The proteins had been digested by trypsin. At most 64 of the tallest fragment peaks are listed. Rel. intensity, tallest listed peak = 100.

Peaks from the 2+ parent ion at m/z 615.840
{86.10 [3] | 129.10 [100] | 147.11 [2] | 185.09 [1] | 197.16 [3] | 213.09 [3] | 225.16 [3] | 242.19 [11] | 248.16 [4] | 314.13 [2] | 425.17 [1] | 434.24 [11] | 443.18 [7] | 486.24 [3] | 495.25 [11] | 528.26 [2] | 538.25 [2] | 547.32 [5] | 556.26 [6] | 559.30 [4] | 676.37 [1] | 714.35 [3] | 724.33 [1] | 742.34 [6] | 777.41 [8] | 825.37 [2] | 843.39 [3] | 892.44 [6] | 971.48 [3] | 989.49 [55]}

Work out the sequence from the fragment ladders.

In neutral form, the 2+ precursor at m/z 615.840 has a mass of 1229.665 Da.

From a start of water plus a proton (19.018), the y ions read from the C-terminal end:
y1 147.11: +128.09 = K
y2 248.16: +101.05 = T
y3 434.24: +186.08 = W
y4 547.32: +113.08 = L/I
y5 676.37: +129.05 = E
y6 777.41: +101.04 = T
y7 892.44: +115.03 = D
y8 989.49: +97.05 = P
Final y -> MH+: 241.18 = a gap that fits K + L/I (order open)

Together the steps give [gap 241.18]PDTELWTK, with each open stretch written as its mass. I and L are not distinguished.

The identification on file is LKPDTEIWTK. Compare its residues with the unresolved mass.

241.18 = LK (calculated 241.179)
The peptide's calculated mass is 1229.666 Da.

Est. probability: 99%
Assignments: imm(L/I) at 86.10, y1-H2O at 129.10, y1 at 147.11, int(PD-CO) at 185.09, int(PD) at 213.09, b2-NH3 at 225.16, b2 at 242.19, y2 at 248.16, int(PDT) at 314.13, y3 at 434.24, int(PDTE) at 443.18, y8-H2O(2+) at 486.24, y8(2+) at 495.25, y4 at 547.32, int(PDTEI) at 556.26, y9(2+) at 559.30, y5 at 676.37, int(PDTEIW) at 742.34, y6 at 777.41, y7 at 892.44, y8-H2O at 971.48, y8 at 989.49